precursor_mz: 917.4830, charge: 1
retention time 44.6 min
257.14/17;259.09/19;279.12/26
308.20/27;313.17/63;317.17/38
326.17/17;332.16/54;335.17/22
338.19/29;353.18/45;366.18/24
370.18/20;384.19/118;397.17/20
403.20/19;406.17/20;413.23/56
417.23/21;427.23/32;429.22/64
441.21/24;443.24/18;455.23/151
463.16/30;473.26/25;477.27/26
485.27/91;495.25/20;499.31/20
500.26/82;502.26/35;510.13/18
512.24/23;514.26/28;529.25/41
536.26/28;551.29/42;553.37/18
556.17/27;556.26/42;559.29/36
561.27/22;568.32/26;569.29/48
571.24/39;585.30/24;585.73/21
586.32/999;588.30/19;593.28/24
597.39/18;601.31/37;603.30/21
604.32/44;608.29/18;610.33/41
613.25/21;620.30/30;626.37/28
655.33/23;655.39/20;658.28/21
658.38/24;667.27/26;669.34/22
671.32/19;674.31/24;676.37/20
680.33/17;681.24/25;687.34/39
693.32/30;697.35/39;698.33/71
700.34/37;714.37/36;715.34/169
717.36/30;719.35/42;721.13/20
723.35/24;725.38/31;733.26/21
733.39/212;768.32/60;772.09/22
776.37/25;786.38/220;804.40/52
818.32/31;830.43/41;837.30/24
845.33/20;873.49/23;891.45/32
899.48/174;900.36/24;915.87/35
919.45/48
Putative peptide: SPFPASQAL, 99%
Mods: none
Molecular formula: C42H64N10O13
Calculated mass: 916.4654 Da
Mass error: +11.2 ppm
Cleavages seen: 7 of 8
Source protein: Atrophin-1 (ATN1, P54259)
Residues: 397-405
Precursor neutral mass: 916.476 Da
Peak identities:
m/z 332.16: b3
m/z 384.19: int(PASQ)
m/z 403.20: int(FPAS)
m/z 429.22: b4
m/z 455.23: int(PASQA)
m/z 500.26: b5
m/z 568.32: y6-H2O
m/z 586.32: y6
m/z 687.34: a7
m/z 698.33: b7-NH3
m/z 715.34: b7
m/z 733.39: y7
m/z 786.38: b8
m/z 830.43: y8
m/z 899.48: prec-H2O

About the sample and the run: The biological source of the sample is Homo sapiens. Experimental condition: material: pancreatic islets; clinical group: non-diabetic donor; treatment: none (untreated); extract: HLA class I-bound peptides (W6/32 immunoprecipitation). Digestion enzyme: none used. Tandem mass spectra were obtained on timsTOF SCP.